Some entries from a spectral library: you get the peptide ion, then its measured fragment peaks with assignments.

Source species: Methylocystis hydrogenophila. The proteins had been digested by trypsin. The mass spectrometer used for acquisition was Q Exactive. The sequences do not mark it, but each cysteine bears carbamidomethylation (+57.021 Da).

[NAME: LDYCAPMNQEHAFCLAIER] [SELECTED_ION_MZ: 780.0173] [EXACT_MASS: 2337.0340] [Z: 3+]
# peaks
169.097  44 = AP internal
175.119  78 = y1
181.097  125
183.113  45
201.122  80 = a2
204.080  45 = CA-CO internal
204.134  62
229.118  152 = b2
232.075  44 = CA internal
233.092  65
251.102  43
304.127  73
304.160  47 = y2
324.101  97 = YC internal
348.119  56
369.177  44
392.181  76 = b3
409.209  45
414.271  197
418.253  45
419.156  52
427.260  83
439.127  50 = DYC internal
488.283  54 = y4
584.375  62
600.242  50 = PMNQE internal
672.368  77
685.424  95
711.322  49
737.305  59 = PMNQEH internal
744.355  129 = y12^2
756.461  55
757.833  51
758.339  68
761.396  86 = y6
808.339  60
809.877  85 = y13^2
815.362  44
831.370  43
831.868  82
849.399  40 = y14-H2O^2
849.891  107 = y14-NH3^2
853.513  117
858.402  1000 = y14^2
885.410  85 = y15-NH3^2
888.412  63
893.921  413 = y15^2
908.464  155 = y7
952.932  71
965.423  51 = y16-NH3^2
973.937  152 = y16^2
979.502  182 = y8
986.944  48
987.441  104
996.448  49
1025.565  46
1055.467  71 = y17^2
1112.978  48 = y18^2
1116.562  218 = y9
1132.008  83
1245.603  93 = y10
1373.662  49 = y11
1487.696  45 = y12
1715.800  43 = y14
ID confidence: 0.99

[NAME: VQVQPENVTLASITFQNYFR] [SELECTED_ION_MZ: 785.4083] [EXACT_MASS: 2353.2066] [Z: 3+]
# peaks
173.129  175 = VT-CO internal
175.119  141 = y1
187.145  70 = TL-CO internal
200.140  72 = a2
201.124  92 = VT internal
211.108  147 = b2-NH3
212.104  61
215.140  69 = TL internal
221.129  55
228.134  723 = b2
233.167  51
254.149  93
260.198  64
322.188  119 = y2
327.203  205 = b3
341.147  134 = PEN internal
356.195  56 = QVQ internal
412.221  71
440.214  153 = PENV internal
447.742  52
455.262  232 = b4
456.259  56
485.253  56 = y3
489.257  176
498.265  68
523.252  183
545.799  116
551.253  69
599.294  167 = y4
636.341  62
681.364  56
710.335  52
713.342  56
725.386  74
727.351  266 = y5
777.398  51
778.386  54
794.419  65
795.397  123 = b7
826.424  67
874.419  515 = y6
877.449  54 = b8-NH3
894.472  130 = b8
939.476  60
958.454  69
975.468  1000 = y7
977.495  240
995.517  112 = b9
1019.542  57
1088.549  221 = y8
1113.585  56
1158.596  69
1175.585  498 = y9
1226.611  104
1227.596  78
1229.667  69
1246.621  345 = y10
1248.644  121
1249.666  52
1309.731  55
1359.702  119 = y11
1360.725  69
1460.745  103 = y12
1538.925  67
ID confidence: 0.99